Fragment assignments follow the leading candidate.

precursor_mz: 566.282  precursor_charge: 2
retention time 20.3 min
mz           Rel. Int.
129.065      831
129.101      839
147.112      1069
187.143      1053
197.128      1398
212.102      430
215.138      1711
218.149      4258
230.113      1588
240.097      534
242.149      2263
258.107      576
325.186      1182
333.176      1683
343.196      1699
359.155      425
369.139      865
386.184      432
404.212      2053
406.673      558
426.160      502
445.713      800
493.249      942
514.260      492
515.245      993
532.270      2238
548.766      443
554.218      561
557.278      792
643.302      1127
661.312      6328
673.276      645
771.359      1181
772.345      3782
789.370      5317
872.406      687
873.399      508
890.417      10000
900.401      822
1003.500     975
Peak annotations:
147.112	y1 +K
218.149	y2 +A
333.176	y3 +D
404.212	y4 +A
532.270	y5 +Q
661.312	y6 +E
789.370	y7 +Q
890.417	y8 +T
445.713	y8^2+
1003.500	y9 +L
129.065	b2 +GA
242.149	b3 +L
343.196	b4 +T
129.101	y1-H2O
514.260	y5-H2O
515.245	y5-NH3
643.302	y6-H2O
771.359	y7-H2O
772.345	y7-NH3
386.184	y7-H2O^2+
872.406	y8-H2O
873.399	y8-NH3
493.249	y9-H2O^2+
325.186	b4-H2O
557.278	precursor-H2O^2+
187.143	int LT-CO
197.128	int LT-H2O
212.102	int TQ-H2O
215.138	int LT
230.113	int TQ
240.097	int QE-H2O
258.107	int QE
359.155	int TQE
Plausible peptides:
  GALTQEQADAK 0.99
Modifications: none
Formula: C46H78N14O19
Theoretical neutral mass: 1130.5568 Da
Explained intensity: 93%
Bonds covered: 9 of 10
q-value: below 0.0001
Taxon: Flavobacterium johnsoniae
Precursor neutral mass: 1130.549 Da
Order not fixed by the main ion series: G1-A2

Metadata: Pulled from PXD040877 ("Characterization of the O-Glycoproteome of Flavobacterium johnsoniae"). The sample material stems from Flavobacterium johnsoniae UW101. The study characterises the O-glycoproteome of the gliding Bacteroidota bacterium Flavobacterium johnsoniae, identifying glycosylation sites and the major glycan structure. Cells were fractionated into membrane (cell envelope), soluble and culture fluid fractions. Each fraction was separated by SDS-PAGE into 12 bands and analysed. Experimental condition: strain: UW101; material: soluble fraction; extract: SDS-PAGE gel bands, trypsin digest. Peptides were produced with trypsin as the protease. Mass spectrometer: Orbitrap Fusion Lumos.